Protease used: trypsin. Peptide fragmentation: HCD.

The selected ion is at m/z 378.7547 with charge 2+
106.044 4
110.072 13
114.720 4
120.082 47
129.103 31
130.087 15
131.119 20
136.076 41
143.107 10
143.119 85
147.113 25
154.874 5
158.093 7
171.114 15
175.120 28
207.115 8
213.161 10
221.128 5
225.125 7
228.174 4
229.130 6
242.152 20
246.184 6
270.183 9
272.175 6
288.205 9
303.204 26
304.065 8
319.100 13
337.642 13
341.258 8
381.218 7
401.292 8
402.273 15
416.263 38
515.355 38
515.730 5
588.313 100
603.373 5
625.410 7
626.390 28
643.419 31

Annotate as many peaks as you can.
| m/z | ion |
|---|---|
| 129.103 | y1-H2O |
| 130.087 | y1-NH3 |
| 147.113 | y1 |
| 225.125 | b2-NH3 |
| 228.174 | y2-H2O |
| 242.152 | b2 |
| 246.184 | y2 |
| 270.183 | int(LVG) |
| 303.204 | y3 |
| 402.273 | y4 |
| 515.355 | y5 |
| 626.390 | y6-NH3 |
| 643.419 | y6 |

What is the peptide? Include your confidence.
IQLVGVK [99%]